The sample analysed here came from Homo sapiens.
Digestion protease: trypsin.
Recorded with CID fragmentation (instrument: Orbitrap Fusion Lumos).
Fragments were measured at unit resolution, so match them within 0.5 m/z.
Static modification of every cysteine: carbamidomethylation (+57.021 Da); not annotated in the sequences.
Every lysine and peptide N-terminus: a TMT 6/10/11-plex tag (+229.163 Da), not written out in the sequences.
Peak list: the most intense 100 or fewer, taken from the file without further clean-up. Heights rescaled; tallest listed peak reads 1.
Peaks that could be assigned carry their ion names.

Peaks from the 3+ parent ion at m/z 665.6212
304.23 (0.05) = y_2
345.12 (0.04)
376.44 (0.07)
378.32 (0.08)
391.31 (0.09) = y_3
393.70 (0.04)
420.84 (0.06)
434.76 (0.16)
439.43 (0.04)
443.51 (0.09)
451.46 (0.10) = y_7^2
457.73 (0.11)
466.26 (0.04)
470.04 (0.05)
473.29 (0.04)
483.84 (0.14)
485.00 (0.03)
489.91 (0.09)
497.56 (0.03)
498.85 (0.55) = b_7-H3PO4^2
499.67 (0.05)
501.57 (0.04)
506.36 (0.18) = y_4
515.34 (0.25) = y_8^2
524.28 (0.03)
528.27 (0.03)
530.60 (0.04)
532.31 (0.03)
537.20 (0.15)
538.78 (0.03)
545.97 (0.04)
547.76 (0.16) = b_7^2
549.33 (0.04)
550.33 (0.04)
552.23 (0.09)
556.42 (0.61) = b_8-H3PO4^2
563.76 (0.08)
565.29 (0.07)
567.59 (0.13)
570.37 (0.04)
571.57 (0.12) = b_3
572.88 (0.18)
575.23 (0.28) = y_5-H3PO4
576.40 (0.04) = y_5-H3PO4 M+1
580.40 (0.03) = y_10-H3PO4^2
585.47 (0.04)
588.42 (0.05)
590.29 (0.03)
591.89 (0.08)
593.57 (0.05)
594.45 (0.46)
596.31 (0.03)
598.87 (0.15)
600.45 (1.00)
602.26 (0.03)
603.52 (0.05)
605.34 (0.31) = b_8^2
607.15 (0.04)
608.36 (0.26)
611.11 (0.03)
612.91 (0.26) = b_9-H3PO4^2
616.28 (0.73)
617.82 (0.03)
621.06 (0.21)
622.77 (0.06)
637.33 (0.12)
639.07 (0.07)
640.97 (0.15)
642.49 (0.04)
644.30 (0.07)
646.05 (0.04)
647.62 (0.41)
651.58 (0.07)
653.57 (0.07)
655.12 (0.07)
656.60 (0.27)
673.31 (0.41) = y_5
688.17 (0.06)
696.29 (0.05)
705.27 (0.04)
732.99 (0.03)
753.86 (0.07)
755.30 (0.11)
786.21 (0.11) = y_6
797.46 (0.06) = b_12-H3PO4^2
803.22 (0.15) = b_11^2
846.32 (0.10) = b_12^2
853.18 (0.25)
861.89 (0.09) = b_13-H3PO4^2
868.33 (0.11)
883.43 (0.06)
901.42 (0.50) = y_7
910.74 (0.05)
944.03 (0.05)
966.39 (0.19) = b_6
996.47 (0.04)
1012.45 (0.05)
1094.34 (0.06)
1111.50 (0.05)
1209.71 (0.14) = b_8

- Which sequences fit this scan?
  DLLS(ph)DLQDIS(ph)DSER (85%); alternatively DLLS(ph)DLQDISDS(ph)ER (15%)
Same sequence; the site is what is uncertain.